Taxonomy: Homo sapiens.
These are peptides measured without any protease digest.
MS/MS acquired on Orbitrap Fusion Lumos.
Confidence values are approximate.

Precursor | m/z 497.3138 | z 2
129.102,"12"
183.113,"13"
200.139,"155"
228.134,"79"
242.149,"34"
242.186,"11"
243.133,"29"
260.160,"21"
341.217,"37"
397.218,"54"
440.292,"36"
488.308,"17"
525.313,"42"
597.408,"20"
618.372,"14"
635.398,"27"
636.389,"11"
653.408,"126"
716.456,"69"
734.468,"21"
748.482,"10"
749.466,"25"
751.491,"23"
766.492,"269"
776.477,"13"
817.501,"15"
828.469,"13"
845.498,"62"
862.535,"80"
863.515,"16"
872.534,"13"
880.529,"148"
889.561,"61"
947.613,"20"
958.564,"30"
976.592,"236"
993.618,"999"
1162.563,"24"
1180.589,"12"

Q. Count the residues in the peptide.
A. Residues: 8.

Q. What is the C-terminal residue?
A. L/I, leucine or isoleucine.

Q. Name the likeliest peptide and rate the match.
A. NLLKKHQL
Estimated confidence: very strong, 99%

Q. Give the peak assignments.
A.
200.14  a2
228.13  b2
242.15  y2-H2O
243.13  y2-NH3
260.16  y2
341.22  b3
397.22  y3
440.29  y7^2
488.31  precursor-H2O^2
525.31  y4
597.41  b5
653.41  y5
716.46  b6-H2O
734.47  b6
749.47  y6-NH3
766.49  y6
845.50  b7-NH3
993.62  precursor

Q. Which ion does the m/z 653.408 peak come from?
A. Peak at m/z 653.408, assigned y5: the last 5 residues (KKHQL), charge 1+.